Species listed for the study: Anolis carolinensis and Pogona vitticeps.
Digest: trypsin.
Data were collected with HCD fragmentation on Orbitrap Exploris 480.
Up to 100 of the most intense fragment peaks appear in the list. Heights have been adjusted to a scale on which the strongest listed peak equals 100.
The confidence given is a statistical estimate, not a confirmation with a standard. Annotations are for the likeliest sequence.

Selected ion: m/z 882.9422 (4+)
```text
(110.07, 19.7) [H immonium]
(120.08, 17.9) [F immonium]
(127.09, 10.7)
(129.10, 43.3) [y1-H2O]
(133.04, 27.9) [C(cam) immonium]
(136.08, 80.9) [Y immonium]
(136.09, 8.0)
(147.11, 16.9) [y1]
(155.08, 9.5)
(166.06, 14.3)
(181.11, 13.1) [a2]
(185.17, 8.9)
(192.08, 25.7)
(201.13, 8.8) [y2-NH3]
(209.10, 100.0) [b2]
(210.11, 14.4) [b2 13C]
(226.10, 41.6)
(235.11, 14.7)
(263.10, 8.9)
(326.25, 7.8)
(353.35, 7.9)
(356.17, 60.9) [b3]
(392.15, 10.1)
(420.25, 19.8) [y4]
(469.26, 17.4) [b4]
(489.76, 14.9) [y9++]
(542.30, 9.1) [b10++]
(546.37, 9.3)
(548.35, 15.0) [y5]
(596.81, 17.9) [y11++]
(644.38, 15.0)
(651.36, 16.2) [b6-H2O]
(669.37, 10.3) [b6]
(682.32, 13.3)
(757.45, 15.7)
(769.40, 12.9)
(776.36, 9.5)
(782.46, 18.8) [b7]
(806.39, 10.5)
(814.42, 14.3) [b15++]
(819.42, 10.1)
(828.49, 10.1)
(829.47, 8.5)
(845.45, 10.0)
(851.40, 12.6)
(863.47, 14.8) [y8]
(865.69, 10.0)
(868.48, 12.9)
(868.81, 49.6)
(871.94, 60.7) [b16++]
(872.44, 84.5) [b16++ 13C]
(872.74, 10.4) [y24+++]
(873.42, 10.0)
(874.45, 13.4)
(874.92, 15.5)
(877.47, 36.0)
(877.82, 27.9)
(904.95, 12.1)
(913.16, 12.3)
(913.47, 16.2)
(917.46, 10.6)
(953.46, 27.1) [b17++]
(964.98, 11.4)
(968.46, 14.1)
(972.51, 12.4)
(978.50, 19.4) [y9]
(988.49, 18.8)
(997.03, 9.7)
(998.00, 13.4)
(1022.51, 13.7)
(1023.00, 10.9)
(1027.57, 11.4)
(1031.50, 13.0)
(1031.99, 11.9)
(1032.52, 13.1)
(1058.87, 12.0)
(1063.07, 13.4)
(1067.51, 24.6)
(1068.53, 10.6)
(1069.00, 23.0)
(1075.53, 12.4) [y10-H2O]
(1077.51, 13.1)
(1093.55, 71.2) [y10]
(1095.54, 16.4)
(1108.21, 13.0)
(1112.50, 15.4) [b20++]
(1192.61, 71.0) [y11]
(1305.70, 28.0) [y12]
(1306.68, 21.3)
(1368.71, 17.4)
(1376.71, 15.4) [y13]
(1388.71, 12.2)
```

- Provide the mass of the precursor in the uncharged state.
  Applying (m/z − 1.00728) × 4 yields 3527.740 Da.

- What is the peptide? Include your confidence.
  AHFLSILMIGRSDADDYSC(cam)ALVDDESVKTTAK 0.90

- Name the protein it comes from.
  Titin (TTN, A0ABM5EUM0, Pogona vitticeps), residues 2174 to 2205.